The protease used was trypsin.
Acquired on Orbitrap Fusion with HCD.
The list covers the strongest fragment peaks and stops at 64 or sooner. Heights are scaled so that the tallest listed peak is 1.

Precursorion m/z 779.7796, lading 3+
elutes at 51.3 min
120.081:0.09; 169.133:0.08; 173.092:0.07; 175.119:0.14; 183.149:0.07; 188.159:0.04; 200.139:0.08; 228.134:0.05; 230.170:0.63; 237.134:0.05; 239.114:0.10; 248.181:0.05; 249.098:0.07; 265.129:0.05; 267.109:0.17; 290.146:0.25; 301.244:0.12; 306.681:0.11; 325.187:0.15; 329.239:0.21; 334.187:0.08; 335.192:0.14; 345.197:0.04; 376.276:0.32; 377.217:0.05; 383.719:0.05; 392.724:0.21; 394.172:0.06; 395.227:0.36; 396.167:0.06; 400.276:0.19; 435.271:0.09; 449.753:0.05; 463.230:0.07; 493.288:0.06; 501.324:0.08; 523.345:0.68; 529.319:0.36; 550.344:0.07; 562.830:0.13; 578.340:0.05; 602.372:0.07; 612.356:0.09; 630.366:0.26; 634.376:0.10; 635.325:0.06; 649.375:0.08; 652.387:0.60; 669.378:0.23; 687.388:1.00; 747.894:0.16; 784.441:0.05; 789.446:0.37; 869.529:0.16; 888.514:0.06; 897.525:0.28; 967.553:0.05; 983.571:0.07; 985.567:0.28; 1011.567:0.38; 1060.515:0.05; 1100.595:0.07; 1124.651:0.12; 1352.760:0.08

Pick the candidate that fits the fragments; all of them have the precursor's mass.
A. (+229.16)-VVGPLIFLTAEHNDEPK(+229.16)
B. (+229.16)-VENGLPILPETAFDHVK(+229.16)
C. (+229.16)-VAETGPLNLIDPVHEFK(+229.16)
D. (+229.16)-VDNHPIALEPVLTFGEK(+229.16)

C - (+229.16)-VAETGPLNLIDPVHEFK(+229.16). In terms of matched b and y ions, the counts are 4 for A, 2 for B, 19 for C and 3 for D.

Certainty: confident
Annotation:
y1 376.276
y2 523.345
y3 652.387
y4 789.446
y4 2+ 395.227
y5 888.514
y6 985.567
y6 2+ 493.288
y7 1100.595
b1 329.239
b2 400.276
b3 529.319
b4 630.366
b5 687.388
b6 784.441
b7 897.525
b8 1011.567
b9 1124.651
b11 1352.760
y3-H2O 634.376
y6-H2O 967.553
b4-H2O 612.356
b5-H2O 669.378
a1 301.244
a3 501.324
a4 602.372
a7 869.529
a8 983.571
internal LN-CO 200.139
internal LN 228.134
internal VH 237.134
internal HE-CO 239.114
internal HE-H2O 249.098
internal HE 267.109
internal PLN 325.187
internal PVH 334.187
internal PVHE 463.230
immonium F 120.081
tag ion 230.170